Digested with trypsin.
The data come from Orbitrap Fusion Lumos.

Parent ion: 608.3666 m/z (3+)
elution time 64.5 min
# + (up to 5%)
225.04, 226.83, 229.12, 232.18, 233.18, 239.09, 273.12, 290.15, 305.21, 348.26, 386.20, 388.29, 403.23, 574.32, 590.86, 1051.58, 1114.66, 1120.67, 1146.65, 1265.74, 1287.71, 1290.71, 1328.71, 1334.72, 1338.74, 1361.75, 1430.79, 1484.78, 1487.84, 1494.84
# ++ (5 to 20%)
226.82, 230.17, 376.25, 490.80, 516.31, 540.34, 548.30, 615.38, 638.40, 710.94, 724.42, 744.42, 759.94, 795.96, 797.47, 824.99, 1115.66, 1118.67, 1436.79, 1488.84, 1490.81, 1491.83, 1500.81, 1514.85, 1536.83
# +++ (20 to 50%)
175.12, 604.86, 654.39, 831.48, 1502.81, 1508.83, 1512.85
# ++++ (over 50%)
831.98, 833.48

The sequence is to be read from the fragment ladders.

In neutral form, the 3+ precursor at m/z 608.3666 has a mass of 1822.078 Da.

From the C-terminus, the y series, with water plus one proton (19.018) as its origin:
y1 175.12: +156.10 = R
y2 290.15: +115.03 = D
y3 403.23: +113.08 = L/I
y4 516.31: +113.08 = L/I
y5 615.38: +99.07 = V
y6 744.42: +129.04 = E
From the final y ion to the full peptide (MH+): 1078.67 = a gap, not read here

Starting from a proton (1.007), the b series reads from the N-terminus:
b1 376.25: +375.24 = A with the terminal +304.21
b3 548.30: +172.05 = a gap that could be D + G

b 548.30 plus y 744.42 differs from the neutral mass plus two protons by 531.37 = a gap that could be K(+304.21) + V

The steps fix [TMTpro]-A[gap 172.05][gap 531.37]EVLLDR, where a mass stands for residues that they leave open. L stands for leucine or isoleucine, which have the same mass.

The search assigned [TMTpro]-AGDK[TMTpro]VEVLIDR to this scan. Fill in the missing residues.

GD weighs 172.048, for the gap of 172.05.
K[TMTpro]V weighs 531.371, for the gap of 531.37.
The peptide's calculated mass is 1822.081 Da.

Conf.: 0.99
Peak annotations:
m/z 175.12: y1
m/z 290.15: y2
m/z 403.23: y3
m/z 516.31: y4
m/z 615.38: y5
m/z 744.42: y6
m/z 638.40: y8^2
m/z 724.42: y10^2
m/z 376.25: b1
m/z 548.30: b3
m/z 490.80: b4^2
m/z 540.34: b5^2
m/z 604.86: b6^2
m/z 654.39: b7^2
m/z 710.94: b8^2
m/z 824.99: b10^2
m/z 273.12: y2-NH3
m/z 386.20: y3-NH3
m/z 348.26: a1
m/z 305.21: whole tag